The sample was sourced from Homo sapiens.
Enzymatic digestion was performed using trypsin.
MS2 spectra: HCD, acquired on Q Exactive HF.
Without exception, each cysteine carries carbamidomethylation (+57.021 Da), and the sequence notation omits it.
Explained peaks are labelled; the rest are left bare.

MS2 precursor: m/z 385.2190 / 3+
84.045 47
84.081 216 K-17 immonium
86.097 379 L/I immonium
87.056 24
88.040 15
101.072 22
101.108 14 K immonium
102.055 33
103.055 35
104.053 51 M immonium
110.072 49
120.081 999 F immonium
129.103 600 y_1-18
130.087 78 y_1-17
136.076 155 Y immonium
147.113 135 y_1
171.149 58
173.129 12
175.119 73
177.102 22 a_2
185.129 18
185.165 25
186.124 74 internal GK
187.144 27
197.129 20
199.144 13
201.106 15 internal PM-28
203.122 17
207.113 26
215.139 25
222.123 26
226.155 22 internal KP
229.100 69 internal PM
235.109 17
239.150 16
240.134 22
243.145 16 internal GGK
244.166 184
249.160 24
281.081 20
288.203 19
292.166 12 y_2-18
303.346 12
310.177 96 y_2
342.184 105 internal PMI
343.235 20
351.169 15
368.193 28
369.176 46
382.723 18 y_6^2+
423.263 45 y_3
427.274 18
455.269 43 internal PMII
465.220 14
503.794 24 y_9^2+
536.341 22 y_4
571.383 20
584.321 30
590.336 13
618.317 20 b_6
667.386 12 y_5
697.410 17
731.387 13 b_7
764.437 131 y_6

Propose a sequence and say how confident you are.
FGGKPMIIYK (0.99)

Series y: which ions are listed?
y1, y2, y3, y4, y5, y6 and y9.